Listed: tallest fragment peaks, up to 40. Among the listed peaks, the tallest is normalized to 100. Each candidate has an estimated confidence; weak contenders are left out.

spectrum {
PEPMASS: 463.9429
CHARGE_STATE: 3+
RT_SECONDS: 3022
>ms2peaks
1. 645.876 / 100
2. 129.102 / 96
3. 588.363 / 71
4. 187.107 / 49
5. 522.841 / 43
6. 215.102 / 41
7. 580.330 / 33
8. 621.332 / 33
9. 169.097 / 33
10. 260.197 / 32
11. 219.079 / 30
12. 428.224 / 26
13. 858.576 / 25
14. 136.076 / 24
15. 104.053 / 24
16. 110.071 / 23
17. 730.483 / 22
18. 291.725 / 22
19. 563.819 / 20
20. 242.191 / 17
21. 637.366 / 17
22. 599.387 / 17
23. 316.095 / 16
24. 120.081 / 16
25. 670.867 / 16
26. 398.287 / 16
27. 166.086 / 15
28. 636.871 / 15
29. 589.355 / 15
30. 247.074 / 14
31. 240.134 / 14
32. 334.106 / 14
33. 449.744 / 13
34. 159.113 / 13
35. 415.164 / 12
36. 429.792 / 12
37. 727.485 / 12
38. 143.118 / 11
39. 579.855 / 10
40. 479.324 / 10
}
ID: VDMSVKTKIQKL
Match confidence: almost certain, 99%
Mods: none; Chemical formula: C61H112N16O18S; Calculated monoisotopic mass: 1388.8061 Da; Precursor mass error: +0.5 ppm; Share of listed intensity explained: 53%; Bonds covered: 7 of 11; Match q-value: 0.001; Protein: ATP synthase peripheral stalk subunit OSCP, mitochondrial (ATP5PO, P48047); Organism: Homo sapiens; Precursor neutral mass: 1388.807 Da
Explained peaks: 260.197 [y2]; 730.483 [y6]; 858.576 [y7]; 429.792 [y7++]; 479.324 [y8++]; 522.841 [y9++]; 588.363 [y10++]; 645.876 [y11++]; 215.102 [b2]; 579.855 [y10-NH3++]; 636.871 [y11-H2O++]; 637.366 [y11-NH3++]; 415.164 [b4-H2O]; 187.107 [a2]; 219.079 [int MS]; 247.074 [int DM]; 316.095 [int DMS-H2O]; 334.106 [int DMS]; 104.053 [Imm-M]

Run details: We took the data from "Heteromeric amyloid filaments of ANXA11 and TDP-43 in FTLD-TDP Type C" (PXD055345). The analysed material came from Homo sapiens. The sample: material: prefrontal cortex, sarkosyl-insoluble filament extract; clinical group: FTLD-TDP type C; extract: sarkosyl-insoluble, chymotrypsin digest; fraction: 4. The proteins underwent chymotrypsin digestion. Run on Q Exactive Plus, fragmented with HCD.